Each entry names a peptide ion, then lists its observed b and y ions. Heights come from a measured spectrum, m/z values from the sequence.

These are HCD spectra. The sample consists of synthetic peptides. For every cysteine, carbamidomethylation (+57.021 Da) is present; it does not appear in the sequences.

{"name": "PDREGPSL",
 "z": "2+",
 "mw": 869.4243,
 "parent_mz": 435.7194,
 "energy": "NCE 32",
 "mzs": [132.102, 213.087, 219.134, 278.130, 316.187, 326.656, 369.188, 370.172, 373.208, 498.231, 555.252, 652.305, 658.352, 739.337, 773.379],
 "intensities": [300, 30, 40, 220, 70, 190, 130, 180, 20, 80, 1000, 20, 160, 370, 590],
 "label": ["y1", "b2", "y2", "b5^2", "y3", "b6^2", "b3", "b7^2", "y4", "b4", "b5", "b6", "y6", "b7", "y7"]}

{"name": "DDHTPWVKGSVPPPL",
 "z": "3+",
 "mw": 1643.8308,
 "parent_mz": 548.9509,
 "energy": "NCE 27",
 "mzs": [132.102, 229.155, 326.207, 368.120, 423.260, 469.168, 540.316, 562.262, 611.796, 660.323, 708.849, 752.300, 794.477, 851.368],
 "intensities": [360, 460, 200, 40, 250, 120, 100, 60, 1000, 90, 120, 40, 30, 160],
 "label": ["y1", "y2", "y3", "b3", "y4", "b4", "y10^2", "b10^2", "b11^2", "b12^2", "b13^2", "b6", "y8", "b7"]}

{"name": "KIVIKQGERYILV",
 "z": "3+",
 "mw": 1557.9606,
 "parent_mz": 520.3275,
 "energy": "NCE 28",
 "mzs": [118.086, 231.170, 242.186, 341.255, 454.339, 489.274, 553.322, 582.434, 608.364, 609.864, 659.398, 664.906, 715.940, 721.448, 849.483, 977.541],
 "intensities": [620, 340, 120, 60, 50, 60, 150, 80, 190, 130, 690, 1000, 720, 950, 170, 70],
 "label": ["y1", "y2", "b2", "b3", "b4", "y8^2", "y9^2", "b5", "b10^2", "y10^2", "y11^2", "b11^2", "y12^2", "b12^2", "y7", "y8"]}

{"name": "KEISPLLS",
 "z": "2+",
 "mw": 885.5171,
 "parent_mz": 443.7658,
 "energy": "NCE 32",
 "mzs": [106.050, 219.134, 258.145, 278.160, 371.229, 458.261, 555.314, 668.398, 781.482],
 "intensities": [290, 210, 60, 40, 100, 350, 260, 1000, 80],
 "label": ["y1", "y2", "b2", "b5^2", "b3", "b4", "b5", "b6", "b7"]}

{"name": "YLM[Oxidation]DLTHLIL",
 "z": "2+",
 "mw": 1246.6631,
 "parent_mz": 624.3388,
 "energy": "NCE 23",
 "mzs": [132.102, 245.186, 277.155, 424.190, 445.707, 486.265, 495.329, 502.250, 542.807, 558.792, 596.377, 824.488, 971.523, 1003.492, 1116.576],
 "intensities": [230, 390, 260, 90, 200, 130, 90, 1000, 90, 880, 110, 280, 780, 720, 260],
 "label": ["y1", "y2", "b2", "b3", "b7^2", "y8^2", "y4", "b8^2", "y9^2", "b9^2", "y5", "y7", "y8", "b8", "b9"]}

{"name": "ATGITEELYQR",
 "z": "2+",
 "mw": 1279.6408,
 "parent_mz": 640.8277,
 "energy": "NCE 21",
 "mzs": [173.092, 175.119, 230.114, 303.178, 343.198, 444.245, 466.241, 469.733, 526.275, 554.785, 573.288, 579.325, 605.309, 702.330, 708.367, 815.415, 837.410, 938.458, 978.478, 1051.542, 1106.536, 1108.563],
 "intensities": [160, 90, 80, 120, 360, 100, 280, 80, 40, 160, 60, 150, 130, 60, 220, 80, 280, 1000, 40, 40, 30, 240],
 "label": ["b2", "y1", "b3", "y2", "b4", "b5", "y3", "y7^2", "y8^2", "y9^2", "b6", "y4", "y10^2", "b7", "y5", "b8", "y6", "y7", "b9", "y8", "b10", "y9"]}

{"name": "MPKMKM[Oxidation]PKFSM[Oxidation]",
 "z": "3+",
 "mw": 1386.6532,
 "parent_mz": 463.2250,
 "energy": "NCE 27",
 "mzs": [166.053, 229.101, 253.085, 313.154, 357.195, 382.187, 386.672, 400.154, 430.713, 488.236, 516.240, 580.287, 611.811, 616.331, 625.301, 628.814, 772.337, 900.432, 1031.472],
 "intensities": [160, 10, 30, 10, 30, 20, 10, 20, 20, 20, 30, 120, 40, 40, 160, 1000, 20, 10, 30],
 "label": ["y1", "b2", "y2", "y5^2", "b3", "b6^2", "y6^2", "y3", "b7^2", "b4", "y8^2", "y9^2", "b10^2", "b5", "y5", "y10^2", "y6", "y7", "y8"]}

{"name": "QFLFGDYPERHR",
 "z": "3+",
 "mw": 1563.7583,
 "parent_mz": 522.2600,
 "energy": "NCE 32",
 "mzs": [175.119, 234.643, 276.134, 299.164, 312.178, 347.691, 389.218, 429.222, 468.279, 486.736, 515.247, 588.781, 645.323, 718.857],
 "intensities": [280, 30, 90, 10, 50, 70, 40, 1000, 20, 60, 540, 790, 600, 90],
 "label": ["y1", "y3^2", "b2", "y4^2", "y2", "y5^2", "b3", "y6^2", "y3", "y7^2", "y8^2", "y9^2", "y10^2", "y11^2"]}

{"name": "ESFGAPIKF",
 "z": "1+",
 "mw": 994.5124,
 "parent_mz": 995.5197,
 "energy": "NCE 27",
 "mzs": [166.086, 294.181, 407.265, 421.172, 492.209, 504.318, 575.355, 589.262, 632.377, 702.346, 779.445, 830.441, 866.477],
 "intensities": [20, 380, 40, 30, 130, 1000, 110, 50, 120, 110, 100, 90, 60],
 "label": ["y1", "y2", "y3", "b4", "b5", "y4", "y5", "b6", "y6", "b7", "y7", "b8", "y8"]}